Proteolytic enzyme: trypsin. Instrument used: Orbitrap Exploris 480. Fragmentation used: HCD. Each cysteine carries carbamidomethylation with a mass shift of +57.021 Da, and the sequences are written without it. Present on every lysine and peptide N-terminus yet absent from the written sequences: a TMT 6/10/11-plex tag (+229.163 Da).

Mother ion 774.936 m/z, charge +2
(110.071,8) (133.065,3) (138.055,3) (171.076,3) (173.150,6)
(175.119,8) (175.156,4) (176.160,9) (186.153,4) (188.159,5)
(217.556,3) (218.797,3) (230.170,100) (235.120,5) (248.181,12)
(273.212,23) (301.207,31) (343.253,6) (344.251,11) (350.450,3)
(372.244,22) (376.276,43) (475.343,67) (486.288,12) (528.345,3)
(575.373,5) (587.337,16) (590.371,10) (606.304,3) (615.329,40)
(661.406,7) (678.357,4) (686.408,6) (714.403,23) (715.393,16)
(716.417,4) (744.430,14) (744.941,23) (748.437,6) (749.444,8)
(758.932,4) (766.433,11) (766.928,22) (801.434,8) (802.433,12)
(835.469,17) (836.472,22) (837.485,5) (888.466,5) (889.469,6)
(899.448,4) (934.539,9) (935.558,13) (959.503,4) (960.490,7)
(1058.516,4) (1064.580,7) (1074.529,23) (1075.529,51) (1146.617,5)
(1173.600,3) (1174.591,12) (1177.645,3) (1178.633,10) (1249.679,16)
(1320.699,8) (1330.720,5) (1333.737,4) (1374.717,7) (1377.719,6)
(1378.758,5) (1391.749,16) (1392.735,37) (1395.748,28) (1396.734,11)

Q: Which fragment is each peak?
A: 230.170 is intact tag | 273.212 is a1 | 301.207 is b1 | 344.251 is a2 | 372.244 is b2 | 376.276 is y1 | 475.343 is y2 | 486.288 is b3 | 587.337 is a4 | 590.371 is y3 | 615.329 is b4 | 661.406 is y4 | 686.408 is a5 | 714.403 is b5 | 748.437 is y5 | 766.433 is precursor-17(2+) | 801.434 is b6 | 835.469 is y6 | 888.466 is b7 | 934.539 is y7 | 959.503 is b8 | 1074.529 is b9 | 1173.600 is b10 | 1177.645 is y9

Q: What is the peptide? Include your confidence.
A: AANEVSSADVK - confident

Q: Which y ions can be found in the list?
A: y1, y2, y3, y4, y5, y6, y7 and y9.